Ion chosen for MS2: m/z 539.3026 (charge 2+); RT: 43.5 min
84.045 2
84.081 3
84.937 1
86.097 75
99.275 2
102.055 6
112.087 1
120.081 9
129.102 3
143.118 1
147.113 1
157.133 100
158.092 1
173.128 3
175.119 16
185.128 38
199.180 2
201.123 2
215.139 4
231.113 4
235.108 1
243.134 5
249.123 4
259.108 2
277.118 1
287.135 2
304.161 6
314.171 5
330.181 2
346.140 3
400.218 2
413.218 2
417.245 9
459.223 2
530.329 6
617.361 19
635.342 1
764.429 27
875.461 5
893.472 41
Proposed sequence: AIEFSLLQ[+0.9840]R - very high
Modified residues: deamidation on Q8 | Formula: C49H80N12O15 | Calculated mass: 1076.5866 Da | Explained intensity: 94% | Backbone bonds with an ion: 7 of 8 | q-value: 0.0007 | Stretches of unproven order: A1-I2
Peak identities: 175.119: y1 | 304.161: y2 | 417.245: y3 | 530.329: y4 | 617.361: y5 | 764.429: y6 | 893.472: y7 | 185.128: b2 | 314.171: b3 | 158.092: y1-NH3 | 287.135: y2-NH3 | 400.218: y3-NH3 | 875.461: y7-H2O | 157.133: a2 | 173.128: internal-SL-CO | 201.123: internal-SL | 215.139: internal-IE-CO | 235.108: internal-FS | 243.134: internal-IE | 249.123: internal-EF-CO | 259.108: internal-EF-H2O | 277.118: internal-EF | 84.045: imm(E-H2O) | 86.097: imm(L/I) | 102.055: imm(E) | 112.087: imm(R-NH3) | 120.081: imm(F)

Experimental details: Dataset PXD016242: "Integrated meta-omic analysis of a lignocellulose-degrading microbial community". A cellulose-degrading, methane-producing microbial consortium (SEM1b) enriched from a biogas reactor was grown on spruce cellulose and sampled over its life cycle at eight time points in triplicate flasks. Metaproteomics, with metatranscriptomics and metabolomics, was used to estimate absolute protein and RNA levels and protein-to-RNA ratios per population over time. Enzyme used for proteolysis: trypsin. Run on Q Exactive, fragmented with HCD.